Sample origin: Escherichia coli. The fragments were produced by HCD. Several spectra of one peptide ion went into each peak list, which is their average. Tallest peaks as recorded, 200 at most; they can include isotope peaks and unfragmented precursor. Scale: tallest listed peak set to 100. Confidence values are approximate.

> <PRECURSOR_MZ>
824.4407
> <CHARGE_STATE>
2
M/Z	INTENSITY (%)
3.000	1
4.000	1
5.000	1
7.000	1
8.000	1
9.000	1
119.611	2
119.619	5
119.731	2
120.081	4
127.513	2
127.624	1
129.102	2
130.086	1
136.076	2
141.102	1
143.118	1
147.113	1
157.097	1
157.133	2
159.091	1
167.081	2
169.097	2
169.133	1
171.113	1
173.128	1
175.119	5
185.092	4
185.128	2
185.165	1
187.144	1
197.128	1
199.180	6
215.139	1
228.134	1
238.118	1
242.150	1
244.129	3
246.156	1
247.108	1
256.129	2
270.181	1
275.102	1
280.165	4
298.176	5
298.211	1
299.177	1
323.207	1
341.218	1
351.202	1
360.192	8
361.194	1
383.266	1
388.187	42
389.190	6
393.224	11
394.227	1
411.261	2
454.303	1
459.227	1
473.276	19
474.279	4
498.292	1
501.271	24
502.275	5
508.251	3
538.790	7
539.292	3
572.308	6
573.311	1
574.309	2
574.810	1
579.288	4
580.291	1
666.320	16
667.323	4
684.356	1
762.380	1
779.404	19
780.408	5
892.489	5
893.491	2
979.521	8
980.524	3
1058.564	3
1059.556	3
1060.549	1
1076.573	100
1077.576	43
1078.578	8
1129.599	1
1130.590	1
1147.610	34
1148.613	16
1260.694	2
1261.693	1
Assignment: Q[-17.0265]YLIAPSILSADFAR (prob. 99%)
Calculated monoisotopic mass: 1646.8668 Da; Bond coverage: 13 of 14; From protein: Ribulose-phosphate 3-epimerase (rpe, P0AG07); Location: 3-17; Order taken from the database: Q1-Y2
Fragment assignments: 1076.573: y10, 1077.576: y10 iso1, 388.187: b3, 1147.610: y11, 501.271: b4, 779.404: y7, 473.276: a4, 666.320: y6, 1148.613: y11 iso1, 393.224: y3, 360.192: a3, 979.521: y9, 1078.578: y10 iso2, 538.790: y10++, 389.190: b3 iso1, 572.308: b5, 780.408: y7 iso1, 892.489: y8, 175.119: y1, 502.275: b4 iso1, 298.176: int PSI, 185.092: int PS, 120.081: imm F, 579.288: y5, 667.323: y6 iso1, 474.279: a4 iso1, 280.165: int PSI-H2O, 539.292: y10++ iso1, 980.524: y9 iso1, 1058.564: y10-H2O, 508.251: y4, 1059.556: y10-H2O iso1, 1260.694: y12, 136.076: imm Y, 185.128: int IA, 411.261: int PSIL, 574.309: y11++, 893.491: y8 iso1, 169.097: int AP, 167.081: int PS-H2O, 256.129: int APS, 157.133: int IA-CO, 394.227: y3 iso1, 141.102: int AP-CO, 157.097: int PS-CO, 573.311: b5 iso1, 246.156: y2, 1261.693: y12 iso1, 1129.599: y11-H2O, 361.194: a3 iso1, 238.118: int APS-H2O, 275.102: b2, 1130.590: y11-H2O iso1, 298.211: int LIA, 574.810: y11++ iso1, 1060.549: y10-H2O iso2, 762.380: y7-NH3, 247.108: a2, 580.291: y5 iso1, 498.292: int PSILS, 299.177: int PSI iso1